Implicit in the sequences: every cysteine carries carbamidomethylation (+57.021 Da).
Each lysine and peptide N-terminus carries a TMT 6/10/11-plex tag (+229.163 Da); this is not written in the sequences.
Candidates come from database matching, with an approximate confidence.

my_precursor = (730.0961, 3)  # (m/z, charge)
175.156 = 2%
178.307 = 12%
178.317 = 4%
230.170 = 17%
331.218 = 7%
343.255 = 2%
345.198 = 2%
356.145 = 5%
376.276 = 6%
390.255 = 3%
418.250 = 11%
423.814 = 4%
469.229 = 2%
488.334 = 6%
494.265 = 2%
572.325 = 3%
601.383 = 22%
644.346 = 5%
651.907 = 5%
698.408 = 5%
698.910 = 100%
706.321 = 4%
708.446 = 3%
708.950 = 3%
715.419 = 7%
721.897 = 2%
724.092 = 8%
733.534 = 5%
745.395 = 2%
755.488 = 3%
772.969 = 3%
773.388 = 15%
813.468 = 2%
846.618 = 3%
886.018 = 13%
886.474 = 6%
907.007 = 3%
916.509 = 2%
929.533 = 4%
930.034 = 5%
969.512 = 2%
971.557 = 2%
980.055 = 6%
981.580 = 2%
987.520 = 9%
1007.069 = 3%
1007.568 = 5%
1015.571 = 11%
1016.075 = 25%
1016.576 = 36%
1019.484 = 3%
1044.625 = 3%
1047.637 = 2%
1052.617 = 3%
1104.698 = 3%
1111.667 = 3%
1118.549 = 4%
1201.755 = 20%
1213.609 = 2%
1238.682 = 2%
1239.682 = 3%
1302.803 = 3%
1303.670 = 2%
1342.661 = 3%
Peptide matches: {"TSPEELTPEEIKK": 0.99}
Calculated mass: 2187.2607 Da | Error: +2.6 ppm | Explained intensity: 44% | Bonds covered: 11 of 12 | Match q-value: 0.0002
Marked peaks:
376.276 → y1
733.534 → y2
846.618 → y3
423.814 → y3^2
488.334 → y4^2
1104.698 → y5
1201.755 → y6
601.383 → y6^2
1302.803 → y7
651.907 → y7^2
708.446 → y8^2
772.969 → y9^2
886.018 → y11^2
929.533 → y12^2
331.218 → b1
418.250 → b2
644.346 → b4
773.388 → b5
886.474 → b6
987.520 → b7
1213.609 → b9
1342.661 → b10
907.007 → b12^2
969.512 → b7-18
390.255 → a2
745.395 → a5
724.092 → prec-18^3
356.145 → PEE internal
469.229 → PEEL internal
230.170 → tag ion
708.950 → y8^2+i
930.034 → y12^2+i

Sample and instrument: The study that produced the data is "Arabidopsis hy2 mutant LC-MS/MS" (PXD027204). Sample organism: Arabidopsis thaliana. Sample conditions: strain: Col-4; material: seedlings; genotype: wild type; medium: half-strength Murashige and Skoog, 1% sucrose, agar; fraction: 5. The peptides result from digestion with trypsin. Which instrument and fragmentation? Orbitrap Fusion Lumos and HCD.